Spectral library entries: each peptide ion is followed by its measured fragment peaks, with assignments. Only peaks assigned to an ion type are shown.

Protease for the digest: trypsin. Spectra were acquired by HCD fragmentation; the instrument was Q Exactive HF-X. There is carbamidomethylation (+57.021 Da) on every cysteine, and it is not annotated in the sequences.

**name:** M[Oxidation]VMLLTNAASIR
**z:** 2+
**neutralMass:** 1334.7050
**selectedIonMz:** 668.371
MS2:
104.05	38 [M immonium]
175.12	23 [y1]
187.15	99 [int. LT-CO]
197.13	9 [int. LT-H2O]
215.14	60 [int. LT]
217.14	21 [int. ML-CO]
219.12	94 [a2]
245.14	23 [int. ML]
247.11	66 [b2]
314.16	13 [b3-CH4SO]
358.22	12 [y3-NH3]
375.24	10 [y3]
378.16	100 [b3]
427.25	9 [b4-CH4SO]
446.28	11 [y4]
491.24	18 [b4]
517.32	10 [y5]
631.36	30 [y6]
732.41	96 [y7]
845.50	89 [y8]
958.58	72 [y9]
1089.62	67 [y10]
Estimated probability: 99%

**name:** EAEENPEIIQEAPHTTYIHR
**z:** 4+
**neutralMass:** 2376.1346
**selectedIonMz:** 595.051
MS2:
101.07	10 [Q immonium]
102.06	49 [a1]
110.07	11 [H immonium]
173.09	13 [a2]
175.12	27 [y1]
183.08	25 [b2-H2O]
199.11	22 [int. PE-CO]
201.09	16 [b2]
212.11	11 [int. NP]
216.10	10 [int. EN-CO]
226.09	9 [int. EN-H2O]
227.11	53 [int. PE]
235.12	17 [int. PH]
241.08	22 [int. EE-H2O]
242.15	25 [int. IQ]
244.10	14 [int. EN]
258.11	18 [int. QE]
259.09	14 [int. EE]
311.14	9 [int. QEA-H2O]
312.12	26 [b3-H2O]
312.18	14 [y2]
329.15	18 [int. QEA]
340.19	22 [int. PEI]
341.15	9 [int. ENP]
355.13	16 [int. EEN-H2O]
371.20	15 [int. IQE]
373.14	14 [int. EEN]
425.27	10 [y3]
442.24	13 [int. IQEA]
455.24	12 [y7-H2O++]
464.25	19 [y7++]
503.77	16 [y8-H2O++]
512.78	48 [y8++]
548.30	23 [y9++]
555.21	20 [b5-H2O]
573.22	37 [b5]
588.34	13 [y4]
602.33	25 [y15+++]
603.81	26 [y10-H2O++]
612.82	33 [y10++]
667.84	44 [y11-H2O++]
668.34	100 [y11-NH3++]
670.28	14 [b6]
676.85	39 [y11++]
689.38	17 [y5]
733.39	83 [y12++]
789.93	39 [y13++]
790.43	67 [y6]
799.33	21 [b7]
912.40	13 [b8]
927.49	13 [y7]
1024.55	68 [y8]
1095.58	13 [y9]
1224.63	11 [y10]
Estimated probability: 99%